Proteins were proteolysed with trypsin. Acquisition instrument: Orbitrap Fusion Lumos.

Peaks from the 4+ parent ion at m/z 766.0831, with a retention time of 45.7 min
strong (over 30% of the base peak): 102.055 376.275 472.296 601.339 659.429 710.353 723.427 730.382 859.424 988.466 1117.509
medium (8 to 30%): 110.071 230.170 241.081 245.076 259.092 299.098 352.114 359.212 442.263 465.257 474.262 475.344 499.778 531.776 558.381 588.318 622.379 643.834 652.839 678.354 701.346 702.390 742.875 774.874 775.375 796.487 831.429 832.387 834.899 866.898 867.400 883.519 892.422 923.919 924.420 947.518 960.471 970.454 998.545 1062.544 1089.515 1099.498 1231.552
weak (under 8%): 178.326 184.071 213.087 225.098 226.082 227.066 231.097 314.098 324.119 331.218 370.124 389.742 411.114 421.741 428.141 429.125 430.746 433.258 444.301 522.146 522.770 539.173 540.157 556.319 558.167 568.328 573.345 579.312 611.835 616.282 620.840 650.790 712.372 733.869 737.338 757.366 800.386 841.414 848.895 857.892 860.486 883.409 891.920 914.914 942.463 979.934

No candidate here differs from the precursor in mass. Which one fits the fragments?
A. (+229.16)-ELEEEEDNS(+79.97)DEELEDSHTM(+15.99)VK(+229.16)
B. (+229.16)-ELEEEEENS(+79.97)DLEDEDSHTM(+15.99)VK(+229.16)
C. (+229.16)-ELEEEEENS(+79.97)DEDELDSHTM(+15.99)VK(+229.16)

(C)
Matches (b and y ions) = 18 for A, 20 for B and 23 for C.

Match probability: 0.99
Interpreted peaks:
376.28 → y1
475.34 → y2
622.38 → y3
723.43 → y4
860.49 → y5
430.75 → y5^2+
947.52 → y6
474.26 → y6^2+
1062.54 → y7
531.78 → y7^2+
588.32 → y8^2+
652.84 → y9^2+
710.35 → y10^2+
774.87 → y11^2+
832.39 → y12^2+
359.21 → b1
472.30 → b2
601.34 → b3
730.38 → b4
859.42 → b5
988.47 → b6
1117.51 → b7
1231.55 → b8
558.38 → y3-CH4SO
659.43 → y4-CH4SO
796.49 → y5-CH4SO
421.74 → y5-H2O^2+
883.52 → y6-CH4SO
442.26 → y6-CH4SO^2+
465.26 → y6-H2O^2+
998.55 → y7-CH4SO
499.78 → y7-CH4SO^2+
522.77 → y7-H2O^2+
556.32 → y8-CH4SO^2+
579.31 → y8-H2O^2+
620.84 → y9-CH4SO^2+
643.83 → y9-H2O^2+
678.35 → y10-CH4SO^2+
701.35 → y10-H2O^2+
742.88 → y11-CH4SO^2+
800.39 → y12-CH4SO^2+
866.90 → y13-H3PO4^2+
923.92 → y14-H3PO4^2+
712.37 → b4-H2O
841.41 → b5-H2O
970.45 → b6-H2O
1099.50 → b7-H2O
331.22 → a1
444.30 → a2
573.35 → a3
702.39 → a4
831.43 → a5
960.47 → a6
1089.52 → a7
225.10 → int. SH
227.07 → int. DE-H2O
231.10 → int. EE-CO
241.08 → int. EE-H2O
245.08 → int. DE
259.09 → int. EE
102.06 → imm E
110.07 → imm H
230.17 → cleaved tag
775.38 → y11^2+ isotope
867.40 → y13-H3PO4^2+ isotope
924.42 → y14-H3PO4^2+ isotope